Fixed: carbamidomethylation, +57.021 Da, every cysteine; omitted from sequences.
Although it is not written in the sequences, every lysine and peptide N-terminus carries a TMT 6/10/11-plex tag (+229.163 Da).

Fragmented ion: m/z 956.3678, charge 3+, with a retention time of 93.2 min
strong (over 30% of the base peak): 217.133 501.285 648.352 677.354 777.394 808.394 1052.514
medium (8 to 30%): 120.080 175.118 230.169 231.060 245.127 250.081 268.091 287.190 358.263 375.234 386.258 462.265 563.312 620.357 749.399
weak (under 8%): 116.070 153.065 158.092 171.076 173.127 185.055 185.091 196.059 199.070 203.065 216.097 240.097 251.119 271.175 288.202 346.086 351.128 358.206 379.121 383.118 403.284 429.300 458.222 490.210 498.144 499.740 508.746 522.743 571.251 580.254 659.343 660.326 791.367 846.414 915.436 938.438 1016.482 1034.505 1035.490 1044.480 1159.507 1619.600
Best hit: GVDFES[+79.9663]S[+79.9663]EDDDDDPFMNTSSLR, confident, 99%
Modifications: phosphorylation on S6 and phosphorylation on S7 | Matched intensity: 81% | Bonds covered: 13 of 21
Peaks accounted for:
501.285: b3+
1052.514: y9+
648.352: b4+
808.394: y7+
677.354: y6+
777.394: b5+
217.133: int(PF-CO)
175.118: y1+
563.312: y5+
120.080: Imm-F
462.265: y4+
245.127: int(PF)
386.258: b2+
749.399: a5+
358.263: a2+
287.190: b1+
230.169: cleaved tag
620.357: a4+
231.060: int(DD)
375.234: y3+
288.202: y2+
660.326: y6-NH3+
1035.490: y9-NH3+
846.414: b6-H3PO4+
1034.505: y9-H2O+
216.097: int(NT)
271.175: y2-NH3+
791.367: y7-NH3+
346.086: int(DDD)
158.092: y1-NH3+
203.065: int(DD-CO)
938.438: y8-NH3+
659.343: y6-H2O+
490.210: int(PFMN)
358.206: y3-NH3+

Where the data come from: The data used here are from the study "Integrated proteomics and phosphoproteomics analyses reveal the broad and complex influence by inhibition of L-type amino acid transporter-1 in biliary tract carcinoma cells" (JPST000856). The sample was obtained from Homo sapiens. Sample conditions: strain: KKU-055; material: biliary tract cancer cells; extract: IMAC phosphopeptide enrichment. The protein sample was treated with trypsin for digestion. The instrument used was Q Exactive.